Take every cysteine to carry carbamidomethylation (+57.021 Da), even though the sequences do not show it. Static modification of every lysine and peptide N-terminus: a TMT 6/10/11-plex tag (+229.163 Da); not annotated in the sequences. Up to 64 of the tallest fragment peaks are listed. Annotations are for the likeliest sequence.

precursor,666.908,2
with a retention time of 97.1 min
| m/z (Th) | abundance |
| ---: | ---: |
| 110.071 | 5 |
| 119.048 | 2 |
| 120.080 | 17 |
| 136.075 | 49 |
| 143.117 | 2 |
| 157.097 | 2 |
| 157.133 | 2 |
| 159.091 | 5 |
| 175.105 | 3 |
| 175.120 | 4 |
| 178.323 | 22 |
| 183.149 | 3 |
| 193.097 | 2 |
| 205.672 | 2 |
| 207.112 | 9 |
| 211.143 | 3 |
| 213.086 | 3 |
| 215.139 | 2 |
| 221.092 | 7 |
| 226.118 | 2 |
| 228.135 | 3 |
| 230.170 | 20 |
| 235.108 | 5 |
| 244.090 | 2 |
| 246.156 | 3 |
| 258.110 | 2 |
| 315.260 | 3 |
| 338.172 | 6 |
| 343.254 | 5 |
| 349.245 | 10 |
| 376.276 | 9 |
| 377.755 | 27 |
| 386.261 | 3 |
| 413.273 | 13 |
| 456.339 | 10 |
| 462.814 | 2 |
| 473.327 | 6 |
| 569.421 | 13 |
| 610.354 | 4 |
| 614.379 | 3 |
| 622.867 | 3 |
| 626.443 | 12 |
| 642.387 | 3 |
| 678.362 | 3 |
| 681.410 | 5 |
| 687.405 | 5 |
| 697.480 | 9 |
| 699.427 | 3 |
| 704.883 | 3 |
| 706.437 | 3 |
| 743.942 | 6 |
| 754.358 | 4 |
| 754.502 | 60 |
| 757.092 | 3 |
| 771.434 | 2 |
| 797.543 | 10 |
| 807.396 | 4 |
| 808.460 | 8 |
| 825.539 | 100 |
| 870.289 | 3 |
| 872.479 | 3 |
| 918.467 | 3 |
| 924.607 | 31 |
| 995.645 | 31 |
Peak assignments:
m/z 175.105: y2 +GV
m/z 338.172: y3 +Y
m/z 343.254: b1 +L
m/z 456.339: b2 +L
m/z 569.421: b3 +L
m/z 626.443: b4 +G
m/z 697.480: b5 +A
m/z 754.502: b6 +G
m/z 825.539: b7 +A
m/z 924.607: b8 +V
m/z 995.645: b9 +A
m/z 157.097: y2-H2O
m/z 315.260: a1
m/z 797.543: a7
m/z 193.097: int YG-CO
m/z 207.112: int AY-CO
m/z 221.092: int YG
m/z 228.135: int GAV
m/z 235.108: int AY
m/z 136.075: imm. Y
m/z 230.170: tag ion
ID: LLLGAGAVAYGV
Estimated confidence: secure
PTMs: only the fixed ones
Formula: C60[13C]4H106N13[15N]O16
Share of listed intensity explained: 64%
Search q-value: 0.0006
Termini: one end was not made by the enzyme

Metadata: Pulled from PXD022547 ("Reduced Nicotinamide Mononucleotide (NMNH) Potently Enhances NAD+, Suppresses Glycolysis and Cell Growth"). The origin of the sample is Homo sapiens. Recorded for this sample: material: cultured cells. Enzyme: trypsin. MS2 spectra: HCD, acquired on Orbitrap Fusion Lumos.